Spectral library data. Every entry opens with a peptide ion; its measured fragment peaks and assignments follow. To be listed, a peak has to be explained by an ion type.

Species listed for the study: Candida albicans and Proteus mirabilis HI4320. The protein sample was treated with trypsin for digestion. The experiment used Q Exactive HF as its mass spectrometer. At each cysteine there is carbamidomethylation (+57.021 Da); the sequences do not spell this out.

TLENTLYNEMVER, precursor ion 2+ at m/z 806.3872
136.076; 18% Imm-Y,
175.120; 36% y1+,
187.144; 100% a2+,
215.140; 36% b2+,
226.082; 11% int. EN-H2O,
244.093; 17% int. EN,
534.269; 16% y4+,
777.352; 18% y6+,
940.422; 44% y7+,
1053.500; 17% y8+,
1268.584; 24% y10+
Chance of being right: 99%

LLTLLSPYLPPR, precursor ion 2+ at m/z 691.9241
136.076; 37% Imm-Y,
175.119; 47% y1+,
187.145; 39% int. LT-CO,
199.182; 63% a2+,
201.124; 56% int. LS,
215.142; 44% int. LT,
227.176; 88% b2+,
310.215; 42% b3-H2O+,
328.225; 45% b3+,
369.226; 61% y3+,
742.423; 100% y6+,
829.461; 73% y7+
Chance of being right: 99%

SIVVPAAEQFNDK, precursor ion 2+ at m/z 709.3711
120.081; 28% Imm-F,
129.103; 11% y1-H2O+,
141.102; 9% int. PA-CO,
147.113; 5% y1+,
169.097; 9% int. PA,
173.129; 69% a2+,
201.123; 100% b2+,
240.135; 7% int. PAA,
258.109; 7% int. EQ,
300.191; 53% b3+,
369.178; 9% int. PAAE,
376.184; 7% y3+,
497.236; 6% int. PAAEQ,
523.253; 11% y4+,
651.312; 6% y5+,
780.352; 6% y6+,
851.390; 9% y7+,
922.425; 8% y8+,
1019.480; 33% y9+
Chance of being right: 99%

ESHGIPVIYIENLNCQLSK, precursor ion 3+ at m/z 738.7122
129.102; 16% y1-H2O+,
130.086; 8% y1-NH3+,
136.076; 100% Imm-Y,
147.112; 11% y1+,
169.134; 9% int. PV-CO,
197.128; 13% int. PV,
215.139; 13% int. IE-CO,
228.133; 7% int. NL,
234.145; 20% y2+,
243.133; 16% int. IE,
249.160; 20% int. IY-CO,
275.081; 7% int. NC,
277.154; 9% int. IY,
289.097; 12% int. CQ,
308.170; 8% int. HGI,
310.213; 7% int. IPV,
336.128; 8% b3-H2O+,
347.230; 9% y3+,
354.141; 8% b3+,
393.151; 15% b4-H2O+,
403.138; 12% int. NCQ,
411.162; 38% b4+,
458.259; 7% y4-NH3+,
475.286; 8% y4+,
496.251; 18% a5+,
506.237; 20% b5-H2O+,
516.223; 7% int. LNCQ,
524.246; 67% b5+,
635.320; 12% y5+,
720.368; 33% b7+,
749.363; 20% y6+,
833.453; 30% b8+,
862.442; 7% y7+,
976.493; 13% y8+,
996.511; 14% b9+,
1105.527; 12% y9+
Chance of being right: 99%

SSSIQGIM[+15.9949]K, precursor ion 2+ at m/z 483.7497
129.102; 100% y1-H2O+,
130.086; 30% y1-NH3+,
147.077; 34% a2+,
147.113; 16% y1+,
157.061; 17% b2-H2O+,
175.072; 15% b2+,
230.150; 21% y2-CH4SO+,
244.093; 36% b3-H2O+,
294.148; 38% y2+,
386.202; 13% int. SIQG,
400.255; 31% y4-CH4SO+,
464.255; 15% y4+,
528.312; 15% y5-CH4SO+,
575.288; 30% y5-NH3+,
592.316; 15% y5+
Chance of being right: 99%